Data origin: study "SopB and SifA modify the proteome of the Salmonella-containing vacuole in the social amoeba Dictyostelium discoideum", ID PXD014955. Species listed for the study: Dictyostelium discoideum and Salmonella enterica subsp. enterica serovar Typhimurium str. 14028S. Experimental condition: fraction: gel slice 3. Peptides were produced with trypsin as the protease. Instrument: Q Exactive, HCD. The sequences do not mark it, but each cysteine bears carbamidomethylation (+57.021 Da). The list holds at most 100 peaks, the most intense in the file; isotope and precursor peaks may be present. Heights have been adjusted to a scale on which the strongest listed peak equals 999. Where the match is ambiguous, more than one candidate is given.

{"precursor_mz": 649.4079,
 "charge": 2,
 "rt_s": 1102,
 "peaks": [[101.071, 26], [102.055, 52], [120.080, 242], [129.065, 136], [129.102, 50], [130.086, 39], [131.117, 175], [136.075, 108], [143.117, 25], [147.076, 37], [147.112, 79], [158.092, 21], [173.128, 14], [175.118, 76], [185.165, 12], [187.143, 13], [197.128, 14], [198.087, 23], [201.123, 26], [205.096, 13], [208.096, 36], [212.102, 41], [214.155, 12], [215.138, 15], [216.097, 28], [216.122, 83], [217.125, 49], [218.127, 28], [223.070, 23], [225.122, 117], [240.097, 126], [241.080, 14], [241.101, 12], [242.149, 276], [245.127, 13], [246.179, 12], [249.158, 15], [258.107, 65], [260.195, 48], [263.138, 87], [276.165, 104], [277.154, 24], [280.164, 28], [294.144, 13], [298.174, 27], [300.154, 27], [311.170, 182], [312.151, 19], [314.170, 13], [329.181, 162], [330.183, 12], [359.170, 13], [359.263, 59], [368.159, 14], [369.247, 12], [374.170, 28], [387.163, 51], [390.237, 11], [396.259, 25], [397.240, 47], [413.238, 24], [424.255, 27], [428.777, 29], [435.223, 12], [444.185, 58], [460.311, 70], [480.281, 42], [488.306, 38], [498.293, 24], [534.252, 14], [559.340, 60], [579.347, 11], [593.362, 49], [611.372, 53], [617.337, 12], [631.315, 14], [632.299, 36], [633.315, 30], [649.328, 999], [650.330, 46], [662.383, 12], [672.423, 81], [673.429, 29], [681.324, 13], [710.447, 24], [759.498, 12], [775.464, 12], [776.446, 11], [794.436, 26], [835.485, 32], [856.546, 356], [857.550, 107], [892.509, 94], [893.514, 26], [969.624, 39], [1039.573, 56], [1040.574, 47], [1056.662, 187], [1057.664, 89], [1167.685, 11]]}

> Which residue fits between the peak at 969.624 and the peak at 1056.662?
The two peaks differ by 87.038; this matches serine (S), residue mass 87.032.

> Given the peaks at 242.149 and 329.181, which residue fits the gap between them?
Observed difference: 87.032. Matching residue: serine (S). Residue mass: 87.032.

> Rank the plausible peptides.
LQSLPSLVTLVK
Confidence: near certain

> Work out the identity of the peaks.
856.546 y8
242.149 b2
1056.662 y10
311.170 b3-H2O
329.181 b3
225.122 b2-NH3
857.550 y8 13C
1057.664 y10 13C
147.112 y1
460.311 y4
359.263 y3
611.372 internal PSLVTL
129.102 y1-H2O
397.240 internal PSLV
130.086 y1-NH3
969.624 y9
428.777 y8++
280.164 internal SLP-H2O
298.174 internal SLP
424.255 b4-H2O
101.071 immonium Q
498.293 internal PSLVT
312.151 b3-NH3
246.179 y2
330.183 b3 13C
214.155 a2
759.498 y7
1167.685 y11-NH3
Probably co-isolated: EQFGYLAEVLK [z=2] - b2 258.107, y2 260.195, y4 488.306, y5 559.340, y6 672.423, y7 835.485, y8 892.509, y9 1039.573